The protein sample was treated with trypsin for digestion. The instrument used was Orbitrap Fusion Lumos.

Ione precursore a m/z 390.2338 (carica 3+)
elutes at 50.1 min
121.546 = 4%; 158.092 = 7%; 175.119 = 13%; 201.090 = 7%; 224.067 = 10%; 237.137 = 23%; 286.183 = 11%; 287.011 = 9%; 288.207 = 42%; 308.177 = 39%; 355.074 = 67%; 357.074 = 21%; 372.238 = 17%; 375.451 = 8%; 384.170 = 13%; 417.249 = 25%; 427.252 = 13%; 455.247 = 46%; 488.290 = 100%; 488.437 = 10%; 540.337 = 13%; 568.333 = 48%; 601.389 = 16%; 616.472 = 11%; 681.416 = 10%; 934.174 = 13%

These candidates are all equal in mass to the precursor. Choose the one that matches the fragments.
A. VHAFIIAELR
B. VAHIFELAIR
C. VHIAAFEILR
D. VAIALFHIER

Choose A, VHAFIIAELR.

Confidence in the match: very strong
Annotation:
| m/z | ion |
|---|---|
| 158.09 | y1-17 |
| 175.12 | y1 |
| 201.09 | int. AE |
| 237.14 | b2 |
| 288.21 | y2 |
| 308.18 | b3 |
| 417.25 | y3 |
| 427.25 | a4 |
| 455.25 | b4 |
| 488.29 | y4 |
| 540.34 | a5 |
| 568.33 | b5 |
| 681.42 | b6 |